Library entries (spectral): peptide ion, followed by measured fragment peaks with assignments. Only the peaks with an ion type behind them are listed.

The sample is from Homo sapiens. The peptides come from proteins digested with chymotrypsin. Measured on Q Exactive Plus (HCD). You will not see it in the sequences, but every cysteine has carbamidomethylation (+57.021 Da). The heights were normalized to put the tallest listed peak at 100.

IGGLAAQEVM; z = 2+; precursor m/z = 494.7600
101.071	18	immonium Q
102.055	34	immonium E
104.053	44	immonium M
143.118	14	a2
150.058	100	y1
171.113	12	b2
228.134	22	b3
249.126	21	y2
483.292	8	b6
611.346	18	b7
740.386	13	b8
743.375	8	y7-H2O
Posterior probability: 0.99